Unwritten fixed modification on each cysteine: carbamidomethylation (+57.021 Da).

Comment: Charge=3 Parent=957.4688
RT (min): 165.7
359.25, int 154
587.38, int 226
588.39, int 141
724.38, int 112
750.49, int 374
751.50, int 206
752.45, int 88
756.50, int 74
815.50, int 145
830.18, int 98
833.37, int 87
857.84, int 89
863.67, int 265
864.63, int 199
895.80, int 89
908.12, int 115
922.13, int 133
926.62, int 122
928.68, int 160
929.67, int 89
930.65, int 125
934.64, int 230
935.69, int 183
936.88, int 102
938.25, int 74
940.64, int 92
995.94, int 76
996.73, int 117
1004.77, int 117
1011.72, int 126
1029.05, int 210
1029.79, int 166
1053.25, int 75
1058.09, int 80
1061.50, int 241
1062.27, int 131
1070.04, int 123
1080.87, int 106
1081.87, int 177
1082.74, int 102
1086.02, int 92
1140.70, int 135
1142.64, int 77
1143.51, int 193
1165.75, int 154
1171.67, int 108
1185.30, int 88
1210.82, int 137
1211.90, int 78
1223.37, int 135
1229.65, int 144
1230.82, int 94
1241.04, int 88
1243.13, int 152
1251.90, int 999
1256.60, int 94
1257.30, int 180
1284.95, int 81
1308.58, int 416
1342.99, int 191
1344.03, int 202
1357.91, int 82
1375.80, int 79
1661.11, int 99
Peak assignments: y6 750.49, y7 863.67, b19^2 1061.50, y8 934.64, y5 587.38, y6 iso1 751.50, b12 iso1 1344.03, b12 1342.99, y9 1081.87, b9 1029.79, b8 928.68, y3 359.25, b7 815.50, b11 1229.65, y10 1210.82, b10-H2O 1140.70, b9-H2O 1011.72, b18^2 1004.77, y9 iso1 1082.74, b15 1661.11, b11 iso1 1230.82, b22^2 1256.60, b8 iso1 929.67, b16^2 895.80, y11 1357.91, y10 iso1 1211.90, b20^2 1142.64, b18-H2O^2 995.94
Peptide call: (+43.01)-NVLGDCLLTEALNGFEFALYDIDPK
Posterior probability: 80%
Next best: other [20%]

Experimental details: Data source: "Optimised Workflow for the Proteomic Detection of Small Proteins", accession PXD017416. The sample material stems from Bacillus subtilis subsp. subtilis str. 168. Sample details: strain: 168 trp+; material: cells; extract: Lys-C digest; method: LTQ Orbitrap Elite, CID. Tandem mass spectra were obtained by CID. MS2 resolution: low (0.5 m/z tolerance).